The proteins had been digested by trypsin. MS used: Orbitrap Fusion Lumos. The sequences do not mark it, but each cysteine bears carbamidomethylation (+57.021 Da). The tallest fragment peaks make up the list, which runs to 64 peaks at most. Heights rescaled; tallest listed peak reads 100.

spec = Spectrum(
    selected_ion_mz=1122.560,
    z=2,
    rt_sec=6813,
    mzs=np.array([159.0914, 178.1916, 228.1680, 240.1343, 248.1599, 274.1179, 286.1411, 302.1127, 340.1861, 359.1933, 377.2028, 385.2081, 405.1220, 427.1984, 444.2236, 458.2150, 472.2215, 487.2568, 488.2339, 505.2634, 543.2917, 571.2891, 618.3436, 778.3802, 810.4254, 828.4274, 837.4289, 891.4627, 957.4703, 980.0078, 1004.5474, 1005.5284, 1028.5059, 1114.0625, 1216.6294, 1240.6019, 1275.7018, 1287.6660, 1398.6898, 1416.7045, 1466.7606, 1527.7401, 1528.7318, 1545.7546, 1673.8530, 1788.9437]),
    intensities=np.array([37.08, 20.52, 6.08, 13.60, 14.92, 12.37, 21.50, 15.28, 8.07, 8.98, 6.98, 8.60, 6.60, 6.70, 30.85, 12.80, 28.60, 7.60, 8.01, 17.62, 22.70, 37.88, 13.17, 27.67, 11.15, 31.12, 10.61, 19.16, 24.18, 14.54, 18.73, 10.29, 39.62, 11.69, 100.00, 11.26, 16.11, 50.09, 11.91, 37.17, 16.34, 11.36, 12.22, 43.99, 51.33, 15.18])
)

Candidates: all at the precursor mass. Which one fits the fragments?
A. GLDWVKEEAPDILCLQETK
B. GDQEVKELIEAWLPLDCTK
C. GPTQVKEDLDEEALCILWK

A: GLDWVKEEAPDILCLQETK. Matched b and y ions per candidate: 22 for A, 3 for B and 0 for C.

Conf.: high
Matched peaks: 248.1599 y_2; 377.2028 y_3; 505.2634 y_4; 618.3436 y_5; 778.3802 y_6; 891.4627 y_7; 1004.5474 y_8; 1216.6294 y_10; 1287.6660 y_11; 1416.7045 y_12; 1545.7546 y_13; 1673.8530 y_14; 837.4289 y_14 2+; 980.0078 y_16 2+; 286.1411 b_3; 472.2215 b_4; 571.2891 b_5; 828.4274 b_7; 957.4703 b_8; 1028.5059 b_9; 1240.6019 b_11; 1466.7606 b_13; 359.1933 y_3-H2O; 487.2568 y_4-H2O; 488.2339 y_4-NH3; 1398.6898 y_12-H2O; 1527.7401 y_13-H2O; 1528.7318 y_13-NH3; 810.4254 b_7-H2O; 444.2236 a_4; 543.2917 a_5; 1114.0625 precursor-NH3 2+; 274.1179 internal DW-CO; 302.1127 internal DW; 159.0914 W immonium